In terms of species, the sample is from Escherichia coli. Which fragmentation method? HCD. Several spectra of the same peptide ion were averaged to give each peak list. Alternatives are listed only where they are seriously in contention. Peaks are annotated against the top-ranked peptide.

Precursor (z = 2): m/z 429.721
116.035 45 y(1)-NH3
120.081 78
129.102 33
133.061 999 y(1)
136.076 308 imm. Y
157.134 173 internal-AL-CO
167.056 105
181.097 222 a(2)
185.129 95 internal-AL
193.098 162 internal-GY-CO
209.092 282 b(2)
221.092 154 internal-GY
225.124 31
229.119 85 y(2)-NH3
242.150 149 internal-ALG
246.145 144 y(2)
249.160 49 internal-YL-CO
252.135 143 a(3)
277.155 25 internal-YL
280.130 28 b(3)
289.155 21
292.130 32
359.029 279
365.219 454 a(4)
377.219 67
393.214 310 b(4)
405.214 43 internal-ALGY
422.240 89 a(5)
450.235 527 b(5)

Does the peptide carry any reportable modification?
Yes. Present: cyclisation to pyroglutamate on Q1.

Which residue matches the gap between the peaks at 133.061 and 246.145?
Delta = 113.084; match: leucine or isoleucine (L/I) (residue mass 113.084).

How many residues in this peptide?
It has 8 residues.

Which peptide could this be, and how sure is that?
Q[-17.0265]PALGYLN
Est. probability: 0.99

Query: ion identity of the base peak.
What appears at m/z 133.061 is y(1), namely the last residue (N), charge 1+.

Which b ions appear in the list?
b2, b3, b4 and b5.